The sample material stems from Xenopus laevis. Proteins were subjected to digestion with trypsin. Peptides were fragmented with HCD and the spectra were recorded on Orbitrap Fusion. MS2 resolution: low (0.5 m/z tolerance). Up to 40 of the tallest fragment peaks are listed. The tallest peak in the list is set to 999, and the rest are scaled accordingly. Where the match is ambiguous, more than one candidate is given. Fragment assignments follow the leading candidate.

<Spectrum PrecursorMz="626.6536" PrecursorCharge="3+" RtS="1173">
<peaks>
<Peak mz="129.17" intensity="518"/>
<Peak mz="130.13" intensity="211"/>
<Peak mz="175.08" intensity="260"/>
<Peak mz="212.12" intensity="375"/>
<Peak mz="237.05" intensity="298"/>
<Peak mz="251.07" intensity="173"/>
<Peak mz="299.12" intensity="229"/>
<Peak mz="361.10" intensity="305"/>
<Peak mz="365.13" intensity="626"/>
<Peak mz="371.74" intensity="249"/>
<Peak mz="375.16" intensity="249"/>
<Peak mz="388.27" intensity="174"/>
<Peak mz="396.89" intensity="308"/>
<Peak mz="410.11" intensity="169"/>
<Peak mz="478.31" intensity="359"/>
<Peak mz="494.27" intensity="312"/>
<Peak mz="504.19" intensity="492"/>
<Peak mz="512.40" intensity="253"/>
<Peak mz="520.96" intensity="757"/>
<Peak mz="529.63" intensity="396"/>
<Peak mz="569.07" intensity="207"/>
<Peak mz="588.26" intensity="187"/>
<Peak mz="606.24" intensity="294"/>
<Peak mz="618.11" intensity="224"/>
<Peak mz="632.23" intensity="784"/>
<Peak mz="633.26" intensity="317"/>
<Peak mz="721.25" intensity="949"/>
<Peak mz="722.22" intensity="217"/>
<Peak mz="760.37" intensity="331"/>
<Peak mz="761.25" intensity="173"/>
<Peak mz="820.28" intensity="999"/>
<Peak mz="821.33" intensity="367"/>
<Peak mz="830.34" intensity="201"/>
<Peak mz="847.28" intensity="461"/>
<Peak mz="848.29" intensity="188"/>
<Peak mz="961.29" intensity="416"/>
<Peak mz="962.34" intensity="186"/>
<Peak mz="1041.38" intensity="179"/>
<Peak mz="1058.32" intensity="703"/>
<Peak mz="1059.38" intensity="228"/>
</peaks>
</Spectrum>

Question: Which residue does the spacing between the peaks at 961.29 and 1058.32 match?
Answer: gap=97.03; residue=proline (P); residue mass=97.05

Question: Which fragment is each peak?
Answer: 175.08 (y1), 375.16 (y3), 504.19 (y4), 632.23 (y5), 760.37 (y6), 847.28 (y7), 961.29 (y8), 1058.32 (y9), 529.63 (y9²⁺), 365.13 (b3), 478.31 (b4), 606.24 (b5), 721.25 (b6), 361.10 (b6²⁺), 820.28 (b7), 830.34 (y7-NH3), 1041.38 (y9-NH3), 588.26 (b5-H2O), 633.26 (y5 M+1), 722.22 (b6 M+1), 761.25 (y6 M+1), 821.33 (b7 M+1), 848.29 (y7 M+1), 962.34 (y8 M+1), 1059.38 (y9 M+1)

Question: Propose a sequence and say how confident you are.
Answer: VQHIQDVPNSQQETVR
Estimated probability: 99%
Lower-ranked matches: none